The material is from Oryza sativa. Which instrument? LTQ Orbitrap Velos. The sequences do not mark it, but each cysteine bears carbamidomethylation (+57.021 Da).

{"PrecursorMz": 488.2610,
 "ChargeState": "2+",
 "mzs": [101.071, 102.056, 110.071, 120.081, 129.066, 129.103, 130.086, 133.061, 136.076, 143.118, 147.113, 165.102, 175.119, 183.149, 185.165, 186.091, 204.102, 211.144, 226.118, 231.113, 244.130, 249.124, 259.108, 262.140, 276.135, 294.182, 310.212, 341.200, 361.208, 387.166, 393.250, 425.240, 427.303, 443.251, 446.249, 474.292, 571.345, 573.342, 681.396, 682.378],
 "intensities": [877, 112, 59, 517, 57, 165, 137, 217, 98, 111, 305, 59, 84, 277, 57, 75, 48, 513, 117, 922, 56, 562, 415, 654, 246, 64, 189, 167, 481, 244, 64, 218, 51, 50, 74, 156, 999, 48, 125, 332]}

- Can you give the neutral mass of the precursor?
  974.507 Da, from (m/z − 1.00728) × 2.

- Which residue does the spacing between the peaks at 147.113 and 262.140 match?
  Difference 115.027, in line with aspartate (D) (residue mass 115.027).

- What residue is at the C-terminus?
  Lysine, written K.

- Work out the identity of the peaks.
  a1 at 102.056, y1-H2O at 129.103, y1-NH3 at 130.086, y1 at 147.113, y2-H2O at 244.130, y2 at 262.140, y3 at 361.208, y4 at 474.292

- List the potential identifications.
  ELVCIVDK
Confidence: 99%

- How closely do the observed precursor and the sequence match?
  The calculated value is m/z 488.2626, and the resulting error is -3.3 ppm.

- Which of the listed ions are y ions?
  y1, y2, y3 and y4.